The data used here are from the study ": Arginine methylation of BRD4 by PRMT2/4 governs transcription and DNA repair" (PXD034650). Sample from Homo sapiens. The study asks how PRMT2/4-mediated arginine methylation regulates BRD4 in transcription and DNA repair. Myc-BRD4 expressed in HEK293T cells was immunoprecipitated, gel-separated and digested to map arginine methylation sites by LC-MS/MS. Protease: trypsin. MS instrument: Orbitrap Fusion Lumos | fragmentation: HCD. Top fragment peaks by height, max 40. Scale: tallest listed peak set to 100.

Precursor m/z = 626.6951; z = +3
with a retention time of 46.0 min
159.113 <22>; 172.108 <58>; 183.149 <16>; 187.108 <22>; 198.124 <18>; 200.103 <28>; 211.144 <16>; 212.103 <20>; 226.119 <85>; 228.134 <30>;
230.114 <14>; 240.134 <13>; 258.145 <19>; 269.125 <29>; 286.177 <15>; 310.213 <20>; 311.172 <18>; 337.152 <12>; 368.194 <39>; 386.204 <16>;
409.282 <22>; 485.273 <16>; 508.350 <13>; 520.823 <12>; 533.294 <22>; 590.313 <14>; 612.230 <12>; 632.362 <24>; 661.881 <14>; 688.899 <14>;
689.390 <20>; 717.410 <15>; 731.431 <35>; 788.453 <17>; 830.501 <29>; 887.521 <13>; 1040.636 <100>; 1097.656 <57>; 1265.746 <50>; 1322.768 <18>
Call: [+57.0215]-AASVVQPQPLVVVKEEK - leaning
Neutral mass: 1877.063 Da
Assignments: 159.113 = int SV-CO, 172.108 = a2, 183.149 = int PL-CO, 187.108 = int SV, 198.124 = int QP-CO, 200.103 = b2, 211.144 = int PL, 226.119 = int QP, 228.134 = int VQ, 258.145 = y2-H2O, 269.125 = b3-H2O, 286.177 = int SVV, 310.213 = int PLV, 368.194 = b4-H2O, 386.204 = b4, 409.282 = int PLVV, 485.273 = b5, 508.350 = int PLVVV, 520.823 = y9^2, 533.294 = y4, 632.362 = y5, 688.899 = y12-NH3^2, 731.431 = y6, 830.501 = y7, 1040.636 = y9, 1265.746 = y11